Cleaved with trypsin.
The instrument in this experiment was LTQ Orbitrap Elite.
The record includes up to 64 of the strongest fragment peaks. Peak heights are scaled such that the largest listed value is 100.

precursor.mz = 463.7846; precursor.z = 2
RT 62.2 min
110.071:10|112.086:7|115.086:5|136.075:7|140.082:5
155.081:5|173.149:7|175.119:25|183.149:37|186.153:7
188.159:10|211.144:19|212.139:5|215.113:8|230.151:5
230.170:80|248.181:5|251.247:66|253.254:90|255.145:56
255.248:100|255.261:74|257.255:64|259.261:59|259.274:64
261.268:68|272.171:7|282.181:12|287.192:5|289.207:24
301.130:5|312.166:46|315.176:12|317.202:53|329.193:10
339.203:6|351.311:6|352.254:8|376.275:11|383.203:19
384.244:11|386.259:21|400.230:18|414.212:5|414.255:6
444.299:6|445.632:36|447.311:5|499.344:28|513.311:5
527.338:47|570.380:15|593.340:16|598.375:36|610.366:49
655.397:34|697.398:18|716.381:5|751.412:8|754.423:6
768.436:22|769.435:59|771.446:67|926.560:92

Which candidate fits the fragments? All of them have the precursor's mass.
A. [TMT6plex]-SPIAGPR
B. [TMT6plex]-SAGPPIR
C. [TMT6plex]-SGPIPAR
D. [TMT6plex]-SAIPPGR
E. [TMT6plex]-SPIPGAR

Final answer: A, [TMT6plex]-SPIAGPR. Match counts for b and y ions: 11 for A, 3 for B, 3 for C, 5 for D and 7 for E.

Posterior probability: 0.99
Labelled peaks:
926.560	p
230.170	intact tag
255.145	y2-NH3
317.202	b1
610.366	y6
527.338	b3
312.166	y3-NH3
598.375	b4
655.397	b5
499.344	a3
175.119	y1
289.207	a1
386.259	a2
383.203	y4-NH3
400.230	y4
593.340	y6-NH3
570.380	a4
282.181	PIA internal
329.193	y3
112.086	imm(R-NH3)
272.171	y2
339.203	PIAG internal
414.255	b2
513.311	y5